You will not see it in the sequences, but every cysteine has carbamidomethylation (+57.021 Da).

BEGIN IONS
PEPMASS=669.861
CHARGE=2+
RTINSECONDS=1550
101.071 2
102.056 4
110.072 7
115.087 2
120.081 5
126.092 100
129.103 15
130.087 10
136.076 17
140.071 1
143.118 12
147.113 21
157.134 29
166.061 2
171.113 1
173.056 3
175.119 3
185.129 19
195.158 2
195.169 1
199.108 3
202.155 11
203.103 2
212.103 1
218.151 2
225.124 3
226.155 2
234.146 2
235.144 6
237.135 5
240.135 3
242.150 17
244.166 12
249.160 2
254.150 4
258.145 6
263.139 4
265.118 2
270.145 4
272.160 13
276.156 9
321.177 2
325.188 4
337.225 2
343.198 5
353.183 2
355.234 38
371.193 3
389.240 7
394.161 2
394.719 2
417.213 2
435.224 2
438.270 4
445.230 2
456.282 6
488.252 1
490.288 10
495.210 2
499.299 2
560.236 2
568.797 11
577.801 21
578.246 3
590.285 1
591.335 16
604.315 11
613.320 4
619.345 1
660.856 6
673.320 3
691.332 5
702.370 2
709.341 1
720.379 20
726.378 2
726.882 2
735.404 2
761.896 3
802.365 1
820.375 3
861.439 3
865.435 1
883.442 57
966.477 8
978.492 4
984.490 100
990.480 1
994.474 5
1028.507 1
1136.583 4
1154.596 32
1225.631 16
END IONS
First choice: LAK(ac)TYETTLEK
Assignment confidence: 0.99
Other candidates: none
Modifications: acetylation on K3 | Formula: C60H99N13O21 | Bonds covered: 10 of 10 | From protein: Albumin (ALB, P02768) | Location: 373-383 | Protein's organism: Homo sapiens | Order not fixed by the main ion series: none
Annotation:
y8+	984.490
imm K(ac)-NH3	126.092
y7+	883.442
b3+	355.234
y9+	1154.596
a2+	157.134
y1+	147.113
y9++	577.801
y6+	720.379
b2+	185.129
imm Y	136.076
int AK(ac)	242.150
y5+	591.335
y10+	1225.631
y1-H2O+	129.103
int K(ac)T	272.160
imm K(ac)	143.118
int K(ac)T-CO	244.166
y10-H2O++	604.315
y9-H2O++	568.797
y1-NH3+	130.087
y4+	490.288
y2+	276.156
y8-H2O+	966.477
y3+	389.240
y2-H2O+	258.145
b4+	456.282
precursor-H2O++	660.856
int AK(ac)T	343.198
y9-H2O+	1136.583
int K(ac)T-H2O	254.150
imm E	102.056
b4-H2O+	438.270
y10++	613.320
int AK(ac)T-H2O	325.188
int TYET	495.210
y6-H2O+	702.370
int TYE	394.161
int K(ac)TY	435.224
int ETTL	445.230
int TT	203.103
b3-H2O+	337.225
int TY	265.118
int K(ac)TY-H2O	417.213
b5+	619.345
y7-H2O+	865.435

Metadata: The biological material was derived from Homo sapiens. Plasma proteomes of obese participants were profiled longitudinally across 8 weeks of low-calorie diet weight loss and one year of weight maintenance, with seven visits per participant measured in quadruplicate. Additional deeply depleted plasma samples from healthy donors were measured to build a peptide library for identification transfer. The protease used was trypsin. Spectra were acquired by HCD fragmentation.